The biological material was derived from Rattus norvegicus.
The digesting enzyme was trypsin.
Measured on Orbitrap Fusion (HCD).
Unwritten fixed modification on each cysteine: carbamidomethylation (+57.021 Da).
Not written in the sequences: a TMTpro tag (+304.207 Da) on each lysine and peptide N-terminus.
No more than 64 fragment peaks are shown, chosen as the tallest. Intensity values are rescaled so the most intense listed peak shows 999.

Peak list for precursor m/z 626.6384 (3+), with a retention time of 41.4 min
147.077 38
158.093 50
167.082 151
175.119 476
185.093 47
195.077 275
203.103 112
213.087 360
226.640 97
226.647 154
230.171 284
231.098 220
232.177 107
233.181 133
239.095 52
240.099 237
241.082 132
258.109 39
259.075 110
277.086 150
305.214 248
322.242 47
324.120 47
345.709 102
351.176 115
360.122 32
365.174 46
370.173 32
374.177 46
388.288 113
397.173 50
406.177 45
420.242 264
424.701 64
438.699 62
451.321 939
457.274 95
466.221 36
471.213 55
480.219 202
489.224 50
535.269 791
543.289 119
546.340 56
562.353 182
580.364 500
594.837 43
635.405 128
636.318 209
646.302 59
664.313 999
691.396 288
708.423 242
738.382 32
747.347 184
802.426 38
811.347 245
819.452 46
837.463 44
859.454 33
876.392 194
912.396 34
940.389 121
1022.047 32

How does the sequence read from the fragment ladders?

The 3+ precursor at m/z 626.6384 corresponds to a neutral mass of 1876.893 Da.

y-ion series, C-terminus onward, starting at 19.018 (water plus a proton):
y1 451.321: +432.303 = K(+304.21)
y2 580.364: +129.043 = E
y3 708.423: +128.059 = Q
y4 837.463: +129.040 = E
Subtract the last y ion from the whole peptide (MH+): 1040.44 = an unresolved gap

b series, read from the N-terminus, starting from a proton (1.007):
b1 420.242: +419.235 = D with the terminal +304.21
b2 535.269: +115.027 = D
b3 664.313: +129.044 = E
b4 811.347: +147.034 = M(+15.99)
b5 940.389: +129.042 = E

Across the two ladders, b 940.389 to the complement of y 837.463: 101.06 = T

This spectrum was matched to DDEM[Oxidation]ETEQEK, which has a computed mass of 1876.886 Da.

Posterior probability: 99%
Fragment ions: 203.103 (int. ET-CO), 213.087 (int. ET-H2O), 231.098 (int. ET), 240.099 (int. EQ-H2O), 258.109 (int. EQ), 259.075 (int. EM[Oxidation]-H2O), 277.086 (int. EM[Oxidation]), 305.214 (cleaved tag), 345.709 (y3-H2O++), 420.242 (b1+), 451.321 (y1+), 535.269 (b2+), 562.353 (y2-H2O+), 580.364 (y2+), 636.318 (a3+), 646.302 (b3-H2O+), 664.313 (b3+), 691.396 (y3-NH3+), 708.423 (y3+), 747.347 (b4-CH4SO+), 811.347 (b4+), 819.452 (y4-H2O+), 837.463 (y4+), 876.392 (b5-CH4SO+), 912.396 (a5+), 940.389 (b5+)